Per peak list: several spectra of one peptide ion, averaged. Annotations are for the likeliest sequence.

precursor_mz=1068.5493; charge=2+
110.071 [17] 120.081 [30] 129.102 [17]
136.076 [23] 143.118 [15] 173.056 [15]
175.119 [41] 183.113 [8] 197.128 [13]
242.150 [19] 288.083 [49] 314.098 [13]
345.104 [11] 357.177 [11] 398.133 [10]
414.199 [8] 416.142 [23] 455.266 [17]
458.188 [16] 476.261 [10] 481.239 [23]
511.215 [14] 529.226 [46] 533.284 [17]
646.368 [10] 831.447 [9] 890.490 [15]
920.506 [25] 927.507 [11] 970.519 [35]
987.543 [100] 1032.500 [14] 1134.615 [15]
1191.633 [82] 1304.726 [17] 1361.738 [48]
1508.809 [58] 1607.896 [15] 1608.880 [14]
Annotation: 175.119 y_1, 476.261 y_4, 533.284 y_5, 646.368 y_6, 890.490 y_8, 987.543 y_9, 1134.615 y_10, 1191.633 y_11, 1304.726 y_12, 1361.738 y_13, 1508.809 y_14, 173.056 b_2, 288.083 b_3, 458.188 b_5, 529.226 b_6, 970.519 y_9-NH3, 831.447 y_16-NH3++, 511.215 b_6-H2O, 242.150 internal-IGA, 357.177 internal-DIGA, 455.266 internal-PPFL, 120.081 immonium F
Proposed peptide: DGDIGAVFGIGFPPFLGGPFR
Confidence: confident
Source protein: Fatty acid oxidation complex subunit alpha (fadJ, P77399); Position in protein: 644-664; Organism: Escherichia coli

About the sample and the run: Taxonomy: Escherichia coli. Spectra were acquired by HCD fragmentation.